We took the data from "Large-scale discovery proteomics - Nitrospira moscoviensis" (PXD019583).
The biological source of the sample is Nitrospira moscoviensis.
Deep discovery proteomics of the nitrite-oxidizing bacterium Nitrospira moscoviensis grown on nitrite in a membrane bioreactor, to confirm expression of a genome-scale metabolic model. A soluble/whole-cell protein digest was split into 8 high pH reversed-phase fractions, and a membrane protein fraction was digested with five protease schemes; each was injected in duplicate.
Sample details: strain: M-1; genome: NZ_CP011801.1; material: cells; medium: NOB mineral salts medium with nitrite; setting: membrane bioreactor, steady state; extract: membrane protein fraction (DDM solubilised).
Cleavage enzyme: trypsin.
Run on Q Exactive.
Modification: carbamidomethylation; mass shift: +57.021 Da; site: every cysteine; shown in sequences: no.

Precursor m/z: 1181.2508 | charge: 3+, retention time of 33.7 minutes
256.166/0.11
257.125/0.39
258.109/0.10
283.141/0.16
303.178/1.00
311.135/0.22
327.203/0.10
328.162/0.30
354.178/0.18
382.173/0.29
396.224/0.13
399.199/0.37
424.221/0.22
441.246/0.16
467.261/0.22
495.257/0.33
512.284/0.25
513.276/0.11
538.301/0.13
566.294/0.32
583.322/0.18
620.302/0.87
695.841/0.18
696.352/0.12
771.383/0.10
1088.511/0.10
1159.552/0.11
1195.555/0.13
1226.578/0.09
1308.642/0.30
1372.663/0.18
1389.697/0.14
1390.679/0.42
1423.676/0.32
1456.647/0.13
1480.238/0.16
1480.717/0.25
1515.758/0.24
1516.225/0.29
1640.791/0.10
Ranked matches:
#1 AANAALALTEGGLAAAEIHGYADTRPVMAN[Deamidated]TTDAGR, probability 90%
Modifications: deamidation on N30
Calculated mass: 3540.7267 Da
Error: +1.1 ppm
Explained intensity: 67%
Cleavages seen: 12 of 35
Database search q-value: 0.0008
From protein: Putative Outer membrane protein, OmpA/MotB family (NITMOv2_0198, A0A0K2G6R5)
Species: Nitrospira moscoviensis
Precursor neutral mass: 3540.731 Da
Order taken from the database: A1-N3, T9-E10, G11-A14, E17-D23, T24-N30, T31-D33, A34-R36
Peak assignments: 256.166 int. AAL, 257.125 b3, 303.178 y3, 311.135 b4-NH3, 327.203 int. AALA, 328.162 b4, 382.173 b5-NH3, 399.199 b5, 495.257 b6-NH3, 512.284 b6, 566.294 b7-NH3, 583.322 b7, 620.302 y6, 695.841 y13^2, 1088.511 y20^2, 1159.552 y22^2, 1308.642 y26^2, 1372.663 y13-H2O, 1390.679 y13, 1423.676 y28^2